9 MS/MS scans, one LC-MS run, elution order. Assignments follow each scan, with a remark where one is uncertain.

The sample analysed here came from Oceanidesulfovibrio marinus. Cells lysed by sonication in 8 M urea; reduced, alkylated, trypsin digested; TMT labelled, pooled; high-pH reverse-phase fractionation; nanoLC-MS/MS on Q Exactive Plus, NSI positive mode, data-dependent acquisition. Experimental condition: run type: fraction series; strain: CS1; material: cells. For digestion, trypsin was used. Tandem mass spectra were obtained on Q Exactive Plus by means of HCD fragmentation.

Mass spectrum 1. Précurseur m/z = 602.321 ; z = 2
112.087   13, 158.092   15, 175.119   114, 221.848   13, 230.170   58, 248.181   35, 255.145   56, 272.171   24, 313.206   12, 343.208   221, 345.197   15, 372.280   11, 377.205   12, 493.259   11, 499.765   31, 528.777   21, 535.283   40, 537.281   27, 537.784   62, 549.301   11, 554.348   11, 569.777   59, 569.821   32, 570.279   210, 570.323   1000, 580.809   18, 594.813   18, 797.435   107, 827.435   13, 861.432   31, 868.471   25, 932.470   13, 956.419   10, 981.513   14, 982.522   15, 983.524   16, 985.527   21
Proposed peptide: (+229.16)-M(+15.99)PANTTAPR
Estimated confidence: 0.65
Runners-up: something unlisted (0.35)
Labelled peaks:
112.09,Imm-R-NH3
158.09,y1-NH3
175.12,y1
230.17,whole tag
255.15,y2-NH3
272.17,y2
343.21,y3
377.21,b1
570.32,p-CH4SO++
797.44,b6-CH4SO
827.44,y8
861.43,b6
868.47,b7-CH4SO
932.47,b7

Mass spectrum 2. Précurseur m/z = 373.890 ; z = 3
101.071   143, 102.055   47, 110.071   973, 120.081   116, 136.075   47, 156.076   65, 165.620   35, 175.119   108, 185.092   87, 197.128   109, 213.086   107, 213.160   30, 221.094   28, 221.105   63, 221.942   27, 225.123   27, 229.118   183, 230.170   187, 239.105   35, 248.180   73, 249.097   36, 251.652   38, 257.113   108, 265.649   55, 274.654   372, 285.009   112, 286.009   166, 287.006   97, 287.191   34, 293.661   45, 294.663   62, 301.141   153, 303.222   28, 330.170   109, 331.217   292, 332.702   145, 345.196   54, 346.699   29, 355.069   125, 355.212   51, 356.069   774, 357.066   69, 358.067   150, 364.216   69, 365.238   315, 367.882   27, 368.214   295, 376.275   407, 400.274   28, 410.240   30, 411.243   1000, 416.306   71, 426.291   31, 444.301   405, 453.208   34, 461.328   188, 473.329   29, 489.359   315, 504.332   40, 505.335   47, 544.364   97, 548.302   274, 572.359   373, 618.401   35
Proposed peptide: unassigned

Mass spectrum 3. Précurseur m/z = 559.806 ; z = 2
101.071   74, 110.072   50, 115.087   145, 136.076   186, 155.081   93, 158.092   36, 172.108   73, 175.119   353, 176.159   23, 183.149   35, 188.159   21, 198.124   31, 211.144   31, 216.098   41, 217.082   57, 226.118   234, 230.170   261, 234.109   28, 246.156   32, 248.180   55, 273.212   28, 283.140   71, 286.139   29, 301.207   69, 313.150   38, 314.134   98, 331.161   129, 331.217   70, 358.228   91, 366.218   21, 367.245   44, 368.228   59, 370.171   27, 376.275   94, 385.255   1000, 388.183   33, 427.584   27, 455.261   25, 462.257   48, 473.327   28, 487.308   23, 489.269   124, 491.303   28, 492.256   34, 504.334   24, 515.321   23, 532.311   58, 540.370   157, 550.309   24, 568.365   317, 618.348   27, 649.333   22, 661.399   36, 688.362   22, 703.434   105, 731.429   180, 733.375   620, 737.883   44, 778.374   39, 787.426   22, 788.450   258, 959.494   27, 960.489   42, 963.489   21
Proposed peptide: (+229.16)-AGPIYGPQS
Estimated confidence: 0.90
Runners-up: -
Formula: C48[13C]4H80N11[15N]O15
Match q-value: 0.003
Species: Oceanidesulfovibrio marinus
Labelled peaks:
101.07,Imm-Q
136.08,Imm-Y
216.10,y2-H2O
217.08,y2-NH3
230.17,whole tag
234.11,y2
273.21,a1
283.14,int(GPQ)
301.21,b1
313.15,y3-H2O
314.13,y3-NH3
331.16,y3
358.23,b2
370.17,y4-H2O
388.18,y4
540.37,a4
568.37,b4
703.43,a5
731.43,b5
788.45,b6

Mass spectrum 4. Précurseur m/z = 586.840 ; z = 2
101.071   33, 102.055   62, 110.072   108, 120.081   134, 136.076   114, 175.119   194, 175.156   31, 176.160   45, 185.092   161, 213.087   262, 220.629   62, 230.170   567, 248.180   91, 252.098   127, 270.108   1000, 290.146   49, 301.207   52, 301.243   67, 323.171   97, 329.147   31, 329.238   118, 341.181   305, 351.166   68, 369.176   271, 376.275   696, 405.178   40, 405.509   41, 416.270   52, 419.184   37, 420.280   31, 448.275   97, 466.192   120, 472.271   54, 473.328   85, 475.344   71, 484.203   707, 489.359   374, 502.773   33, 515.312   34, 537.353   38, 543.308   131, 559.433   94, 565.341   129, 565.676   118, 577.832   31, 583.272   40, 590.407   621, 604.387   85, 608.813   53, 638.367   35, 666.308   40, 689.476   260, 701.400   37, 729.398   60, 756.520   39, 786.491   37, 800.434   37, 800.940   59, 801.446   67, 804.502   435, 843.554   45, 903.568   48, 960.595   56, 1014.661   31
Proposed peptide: no peptide assigned

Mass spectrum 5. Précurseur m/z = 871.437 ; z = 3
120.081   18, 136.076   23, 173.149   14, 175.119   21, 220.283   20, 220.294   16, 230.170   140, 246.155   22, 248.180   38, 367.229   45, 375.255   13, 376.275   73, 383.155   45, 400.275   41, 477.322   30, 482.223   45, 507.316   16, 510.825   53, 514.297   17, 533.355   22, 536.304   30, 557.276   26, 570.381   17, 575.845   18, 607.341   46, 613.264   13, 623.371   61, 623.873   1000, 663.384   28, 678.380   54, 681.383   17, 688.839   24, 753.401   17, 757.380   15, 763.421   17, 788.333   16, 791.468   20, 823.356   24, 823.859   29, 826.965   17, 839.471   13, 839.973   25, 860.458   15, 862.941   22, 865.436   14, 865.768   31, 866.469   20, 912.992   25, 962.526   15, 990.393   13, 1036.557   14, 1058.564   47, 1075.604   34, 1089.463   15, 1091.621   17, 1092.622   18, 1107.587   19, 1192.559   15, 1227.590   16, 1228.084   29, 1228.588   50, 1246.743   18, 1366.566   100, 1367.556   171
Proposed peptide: not identified

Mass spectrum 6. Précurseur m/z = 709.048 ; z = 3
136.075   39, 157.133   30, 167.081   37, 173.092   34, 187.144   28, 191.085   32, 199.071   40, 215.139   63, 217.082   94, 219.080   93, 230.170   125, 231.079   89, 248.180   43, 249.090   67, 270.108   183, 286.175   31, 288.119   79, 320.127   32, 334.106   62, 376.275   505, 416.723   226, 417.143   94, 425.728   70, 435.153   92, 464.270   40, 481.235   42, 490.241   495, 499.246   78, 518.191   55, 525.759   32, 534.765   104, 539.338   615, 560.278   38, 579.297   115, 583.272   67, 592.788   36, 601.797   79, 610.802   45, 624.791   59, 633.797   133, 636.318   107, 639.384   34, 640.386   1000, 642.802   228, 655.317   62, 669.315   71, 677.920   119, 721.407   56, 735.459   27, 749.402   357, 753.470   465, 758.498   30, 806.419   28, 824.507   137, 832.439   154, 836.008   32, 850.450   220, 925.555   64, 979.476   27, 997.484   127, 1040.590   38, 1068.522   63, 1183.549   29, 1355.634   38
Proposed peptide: no peptide assigned

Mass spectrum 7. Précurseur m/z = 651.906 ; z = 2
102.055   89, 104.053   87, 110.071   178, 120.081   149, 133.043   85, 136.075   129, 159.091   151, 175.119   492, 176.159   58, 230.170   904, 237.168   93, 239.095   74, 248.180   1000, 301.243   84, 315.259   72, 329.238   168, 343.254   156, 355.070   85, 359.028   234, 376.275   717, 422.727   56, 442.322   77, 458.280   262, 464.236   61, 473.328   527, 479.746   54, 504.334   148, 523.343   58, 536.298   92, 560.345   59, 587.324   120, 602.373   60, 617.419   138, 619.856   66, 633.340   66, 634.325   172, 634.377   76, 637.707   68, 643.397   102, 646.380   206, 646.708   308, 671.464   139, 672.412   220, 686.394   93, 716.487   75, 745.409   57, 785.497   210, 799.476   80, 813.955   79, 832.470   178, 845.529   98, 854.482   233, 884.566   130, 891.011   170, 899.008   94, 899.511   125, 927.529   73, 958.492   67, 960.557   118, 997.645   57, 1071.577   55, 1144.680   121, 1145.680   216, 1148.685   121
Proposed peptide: (+229.16)-LDEVLQK(+229.16)
Estimated confidence: 0.90
Runners-up: -
Formula: C53[13C]8H105N11[15N]2O17
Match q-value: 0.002
Species: Oceanidesulfovibrio marinus
Labelled peaks:
102.06,Imm-E
230.17,whole tag
315.26,a1
343.25,b1
376.28,y1
458.28,b2
504.33,y2
587.32,b3
617.42,y3
643.40,p-NH3++
686.39,b4
716.49,y4
799.48,b5
845.53,y5
927.53,b6
960.56,y6

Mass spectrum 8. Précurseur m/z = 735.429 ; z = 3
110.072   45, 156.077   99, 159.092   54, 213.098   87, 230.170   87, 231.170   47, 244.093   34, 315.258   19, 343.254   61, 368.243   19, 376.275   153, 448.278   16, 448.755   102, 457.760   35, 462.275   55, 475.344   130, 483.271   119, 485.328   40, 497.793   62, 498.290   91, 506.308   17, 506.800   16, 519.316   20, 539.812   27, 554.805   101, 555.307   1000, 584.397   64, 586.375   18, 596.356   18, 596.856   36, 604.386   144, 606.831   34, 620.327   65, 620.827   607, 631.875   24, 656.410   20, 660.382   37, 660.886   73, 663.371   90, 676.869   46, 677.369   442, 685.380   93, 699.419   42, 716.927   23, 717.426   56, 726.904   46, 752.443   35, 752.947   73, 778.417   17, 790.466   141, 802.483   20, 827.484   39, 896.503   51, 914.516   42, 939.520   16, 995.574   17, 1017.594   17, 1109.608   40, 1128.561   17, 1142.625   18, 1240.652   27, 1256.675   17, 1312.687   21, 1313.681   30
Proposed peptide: unassigned

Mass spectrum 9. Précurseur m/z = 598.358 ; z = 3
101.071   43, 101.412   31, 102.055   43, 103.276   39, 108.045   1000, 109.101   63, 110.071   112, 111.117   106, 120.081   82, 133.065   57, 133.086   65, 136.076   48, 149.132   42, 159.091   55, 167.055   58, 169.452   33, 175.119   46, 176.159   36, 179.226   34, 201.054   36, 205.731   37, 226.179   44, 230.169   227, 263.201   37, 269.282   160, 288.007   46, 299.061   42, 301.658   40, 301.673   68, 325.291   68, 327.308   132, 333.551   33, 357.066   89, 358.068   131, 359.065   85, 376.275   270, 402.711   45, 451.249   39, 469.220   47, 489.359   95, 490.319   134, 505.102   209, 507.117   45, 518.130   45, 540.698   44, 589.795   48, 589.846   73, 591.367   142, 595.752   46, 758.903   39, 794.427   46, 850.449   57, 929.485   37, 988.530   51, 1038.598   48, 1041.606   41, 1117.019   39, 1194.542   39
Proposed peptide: no confident match